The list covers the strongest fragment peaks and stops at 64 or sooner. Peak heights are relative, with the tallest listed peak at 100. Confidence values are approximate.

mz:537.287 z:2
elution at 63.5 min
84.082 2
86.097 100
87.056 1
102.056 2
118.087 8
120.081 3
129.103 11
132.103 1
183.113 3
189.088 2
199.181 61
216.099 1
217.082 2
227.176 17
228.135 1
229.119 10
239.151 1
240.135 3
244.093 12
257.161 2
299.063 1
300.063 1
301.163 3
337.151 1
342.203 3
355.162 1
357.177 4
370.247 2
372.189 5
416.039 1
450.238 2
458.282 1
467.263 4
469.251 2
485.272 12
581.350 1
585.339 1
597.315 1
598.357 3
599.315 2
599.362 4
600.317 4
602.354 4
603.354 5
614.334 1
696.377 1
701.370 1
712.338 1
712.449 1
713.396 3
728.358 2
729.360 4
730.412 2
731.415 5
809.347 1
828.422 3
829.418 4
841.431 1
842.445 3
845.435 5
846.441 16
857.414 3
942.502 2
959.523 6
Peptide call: NEVRTLDNL - 0.99
Explained intensity: 41%
Cleavages seen: 7 of 8
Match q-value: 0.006
Protein match: Transcription initiation factor TFIID subunit 2 (TAF2, Q6P1X5)
Residues: 814-822
Species: Homo sapiens
Neutral mass: 1072.559 Da
Order not shown by the fragments: R4-T5
Peak annotations:
132.10: y1
731.42: y6
959.52: y8
244.09: b2
600.32: b5
713.40: b6
828.42: b7
228.14: y2-H2O
229.12: y2-NH3
942.50: y8-NH3
696.38: b6-NH3
87.06: a1
216.10: a2
86.10: Imm-L/I
102.06: Imm-E
Further peaks fit a co-eluting peptide: ILDQKINEV (2+, m/z 536.31): y1 118.09, b2 227.18, b3 342.20, b5 598.36, y5 602.35, y6 730.41, y7 845.44

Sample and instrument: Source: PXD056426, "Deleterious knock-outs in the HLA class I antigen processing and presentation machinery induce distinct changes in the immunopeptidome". The sample material stems from Homo sapiens. Sample conditions: strain: HAP1; material: cultured cells; extract: HLA class I immunopeptides (W6/32 immunoprecipitation). Which protease was used? None; the peptides were measured undigested. These are HCD spectra acquired on Q Exactive HF.